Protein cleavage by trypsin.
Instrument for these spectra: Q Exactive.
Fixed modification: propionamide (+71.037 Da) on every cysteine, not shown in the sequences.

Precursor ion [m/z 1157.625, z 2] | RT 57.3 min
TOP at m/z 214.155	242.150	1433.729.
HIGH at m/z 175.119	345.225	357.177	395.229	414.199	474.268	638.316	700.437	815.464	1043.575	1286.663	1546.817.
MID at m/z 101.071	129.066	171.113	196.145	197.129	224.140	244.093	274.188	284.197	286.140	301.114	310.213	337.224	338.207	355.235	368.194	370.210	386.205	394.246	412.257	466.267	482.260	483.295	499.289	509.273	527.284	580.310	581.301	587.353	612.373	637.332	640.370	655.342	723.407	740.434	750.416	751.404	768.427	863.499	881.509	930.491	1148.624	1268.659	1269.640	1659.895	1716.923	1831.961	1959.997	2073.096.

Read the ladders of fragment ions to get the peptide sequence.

With m/z 1157.625 and charge 2+, the precursor has a neutral mass of 2313.235 Da.

y series, C-terminal end first, starting from the mass of water plus a proton (19.018):
y1 175.119: +156.101 = R
y2 274.188: +99.069 = V
y3 345.225: +71.037 = A
y4 474.268: +129.043 = E
y5 587.353: +113.085 = L/I
y6 700.437: +113.084 = L/I
y7 815.464: +115.027 = D
y8 930.491: +115.027 = D
y9 1043.575: +113.084 = L/I
y11 1286.663: +243.088 = a gap, perhaps D + Q, or E + N, or G + W
y12 1433.729: +147.066 = F
y13 1546.817: +113.088 = L/I
y14 1659.895: +113.078 = L/I
y15 1716.923: +57.028 = G
y16 1831.961: +115.038 = D
y(n) 2073.096: +241.135 = a gap, perhaps L/I + Q
MH+ - last y ion: 241.15 = a gap, perhaps L/I + Q

b ladder (N-terminus first), start = proton (1.007):
b2 242.150: +241.143 = a gap, perhaps L/I + Q
b3 355.235: +113.085 = L/I
b4 412.257: +57.022 = G
b5 483.295: +71.038 = A
b7 655.342: +172.047 = a gap, perhaps D + G
b8 768.427: +113.085 = L/I
b9 881.509: +113.082 = L/I

Reading, N- to C-terminus: <241.143>LGADGLLF<243.088>LDDLLEAVR (unresolved stretches are given as masses). I and L are not distinguished.

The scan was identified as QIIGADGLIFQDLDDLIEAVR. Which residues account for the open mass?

QI accounts for the 241.143 gap (calc. 241.143).
QD accounts for the 243.088 gap (calc. 243.086).
Whole peptide: calculated 2313.222 Da, measured 2313.235.

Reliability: high
What each peak is: 101.071 = a1, 129.066 = internal GA, 171.113 = internal IG, 175.119 = y1, 214.155 = a2, 224.140 = b2-H2O, 242.150 = b2, 244.093 = internal QD, 274.188 = y2, 284.197 = internal IIG, 286.140 = internal DGL, 301.114 = internal GADG, 337.224 = b3-H2O, 338.207 = b3-NH3, 345.225 = y3, 355.235 = b3, 357.177 = internal QDL, 394.246 = b4-H2O, 395.229 = b4-NH3, 412.257 = b4, 466.267 = b5-NH3, 474.268 = y4, 483.295 = b5, 580.310 = b6-H2O, 587.353 = y5, 637.332 = b7-H2O, 638.316 = b7-NH3, 655.342 = b7, 700.437 = y6, 740.434 = a8, 750.416 = b8-H2O, 751.404 = b8-NH3, 768.427 = b8, 815.464 = y7, 863.499 = b9-H2O, 881.509 = b9, 930.491 = y8, 1043.575 = y9, 1148.624 = prec-H2O++, 1268.659 = y11-H2O, 1269.640 = y11-NH3, 1286.663 = y11, 1433.729 = y12, 1546.817 = y13, 1659.895 = y14, 1716.923 = y15, 1831.961 = y16, 1959.997 = y18, 2073.096 = y19